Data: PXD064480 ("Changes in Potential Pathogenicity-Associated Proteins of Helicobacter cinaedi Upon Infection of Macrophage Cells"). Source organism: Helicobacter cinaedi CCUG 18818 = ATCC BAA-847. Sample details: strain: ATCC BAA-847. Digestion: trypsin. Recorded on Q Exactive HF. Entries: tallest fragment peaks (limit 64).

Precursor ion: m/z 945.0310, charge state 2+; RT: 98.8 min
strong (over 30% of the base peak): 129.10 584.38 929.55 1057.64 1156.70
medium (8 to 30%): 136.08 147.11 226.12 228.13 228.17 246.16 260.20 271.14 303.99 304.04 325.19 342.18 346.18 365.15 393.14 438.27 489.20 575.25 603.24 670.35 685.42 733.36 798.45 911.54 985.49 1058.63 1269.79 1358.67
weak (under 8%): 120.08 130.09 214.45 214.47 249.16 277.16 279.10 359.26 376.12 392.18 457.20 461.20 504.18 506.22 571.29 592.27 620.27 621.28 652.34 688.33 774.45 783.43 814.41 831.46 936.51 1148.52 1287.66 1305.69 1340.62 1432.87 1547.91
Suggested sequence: AGVNN[Deamidated]YIVKPFTPQVLK
Probability: 95%
Runners-up: none found
PTMs: deamidation on N5
Calculated monoisotopic mass: 1888.0458 Da
Mass error: +0.9 ppm
Intensity explained: 76%
Backbone bonds with an ion: 12 of 16
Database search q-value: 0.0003
From protein: Chemotaxis protein CheY (cheY, A0AAI8MKZ0)
Residues: 97-113
Organism: Helicobacter cinaedi
Fragment matches: [(120.08, "imm(F)"), (129.10, "y1-18"), (130.09, "y1-17"), (136.08, "imm(Y)"), (147.11, "y1"), (226.12, "int. PQ"), (228.13, "b3"), (228.17, "int. VK"), (249.16, "int. YI-28"), (260.20, "y2"), (271.14, "int. GVN"), (277.16, "int. YI"), (325.19, "int. PQV"), (342.18, "b4"), (346.18, "int. PFT"), (359.26, "y3"), (392.18, "int. N[Deamidated]YI"), (393.14, "int. NN[Deamidated]Y"), (438.27, "int. PQVL"), (457.20, "b5"), (506.22, "int. NN[Deamidated]YI"), (571.29, "int. PFTPQ"), (584.38, "y5"), (592.27, "a6"), (603.24, "b6-17"), (620.27, "b6"), (685.42, "y6"), (733.36, "b7"), (774.45, "y13(2+)"), (814.41, "b8-18"), (831.46, "y14(2+)"), (911.54, "y8-18"), (929.55, "y8"), (936.51, "p-17(2+)"), (1057.64, "y9"), (1156.70, "y10"), (1269.79, "y11"), (1287.66, "b12-18"), (1305.69, "b12"), (1432.87, "y12"), (1547.91, "y13")]